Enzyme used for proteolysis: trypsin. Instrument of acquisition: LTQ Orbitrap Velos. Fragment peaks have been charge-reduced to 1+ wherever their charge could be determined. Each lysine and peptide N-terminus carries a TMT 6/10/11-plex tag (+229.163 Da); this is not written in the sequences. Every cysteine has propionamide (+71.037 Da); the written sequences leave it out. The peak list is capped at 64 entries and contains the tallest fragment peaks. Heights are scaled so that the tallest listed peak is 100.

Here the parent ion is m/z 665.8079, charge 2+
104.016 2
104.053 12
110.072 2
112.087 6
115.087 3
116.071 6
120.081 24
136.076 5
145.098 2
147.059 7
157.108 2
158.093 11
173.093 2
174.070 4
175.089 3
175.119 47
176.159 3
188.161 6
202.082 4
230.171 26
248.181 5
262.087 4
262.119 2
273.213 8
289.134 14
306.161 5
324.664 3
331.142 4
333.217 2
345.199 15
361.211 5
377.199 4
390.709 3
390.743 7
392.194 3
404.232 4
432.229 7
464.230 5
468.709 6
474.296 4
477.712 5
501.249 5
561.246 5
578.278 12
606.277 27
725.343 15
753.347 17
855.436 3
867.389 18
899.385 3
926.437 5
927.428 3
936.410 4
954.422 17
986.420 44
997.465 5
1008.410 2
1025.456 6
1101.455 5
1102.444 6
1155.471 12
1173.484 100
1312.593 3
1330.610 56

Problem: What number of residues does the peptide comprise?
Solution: 9 residues in total.

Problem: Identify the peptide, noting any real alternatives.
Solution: DSCFNSAMR - 0.99

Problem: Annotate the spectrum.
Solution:
imm(M) 104.053
imm(R-NH3) 112.087
imm(F) 120.081
y1-H2O 157.108
y1-NH3 158.093
y1 175.119
int. NS 202.082
whole tag 230.171
int. SC 262.087
int. FN 262.119
y2-NH3 289.134
y2 306.161
b1 345.199
y3 377.199
a2 404.232
b2 432.229
y4 464.230
y5-NH3 561.246
y5 578.278
b3 606.277
y6 725.343
b4 753.347
b5 867.389
y7 899.385
b6-H2O 936.410
b6 954.422
y8 986.420
a7 997.465
b7 1025.456
precursor 1330.610

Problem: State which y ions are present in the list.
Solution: y1, y2, y3, y4, y5, y6, y7 and y8.